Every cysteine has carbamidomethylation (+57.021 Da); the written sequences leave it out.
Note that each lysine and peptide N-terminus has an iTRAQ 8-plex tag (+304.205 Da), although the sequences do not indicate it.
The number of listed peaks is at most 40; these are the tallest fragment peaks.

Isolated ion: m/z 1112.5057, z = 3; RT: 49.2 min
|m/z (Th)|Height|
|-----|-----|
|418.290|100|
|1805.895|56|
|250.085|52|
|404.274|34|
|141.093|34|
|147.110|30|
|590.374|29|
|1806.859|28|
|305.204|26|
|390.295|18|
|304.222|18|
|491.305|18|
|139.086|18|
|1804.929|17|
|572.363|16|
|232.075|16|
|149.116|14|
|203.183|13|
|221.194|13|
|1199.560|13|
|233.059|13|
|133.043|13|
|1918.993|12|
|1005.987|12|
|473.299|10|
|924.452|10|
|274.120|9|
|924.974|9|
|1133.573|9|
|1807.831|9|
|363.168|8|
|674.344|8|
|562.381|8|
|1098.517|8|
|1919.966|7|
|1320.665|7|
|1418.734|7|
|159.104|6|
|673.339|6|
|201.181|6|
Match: VSVPIVSDDECRDAYGQSDIEDSMICA (prob. 0.90)
Modifications: only the fixed ones
Calculated monoisotopic mass: 3334.4946 Da
Share of listed intensity explained: 33%
Bonds covered: 9 of 26
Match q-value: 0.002
Termini: one end was not made by the enzyme
Order taken from the database: P4-A14, G16-Q17, S18-D19, I20-M24, C26-A27
Peak annotations:
250.09: y2+
404.27: b1+
590.37: b3+
491.31: b2+
572.36: b3-H2O+
232.08: y2-H2O+
1199.56: b19++
133.04: Imm-C(cam)
1005.99: b15++
473.30: b2-H2O+
924.45: b14++
363.17: y3+
562.38: a3+
1098.52: b17++

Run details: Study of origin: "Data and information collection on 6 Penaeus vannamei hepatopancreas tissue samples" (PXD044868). The sample under study is from Penaeus vannamei. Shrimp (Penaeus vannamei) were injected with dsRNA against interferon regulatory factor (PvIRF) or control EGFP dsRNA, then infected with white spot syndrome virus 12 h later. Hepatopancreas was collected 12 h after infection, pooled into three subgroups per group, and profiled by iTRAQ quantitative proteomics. The sample: material: hepatopancreas; treatment: white spot syndrome virus infection; time: 12 h post infection. Enzymatic digestion was performed using trypsin. The mass spectrometer was Q Exactive HF.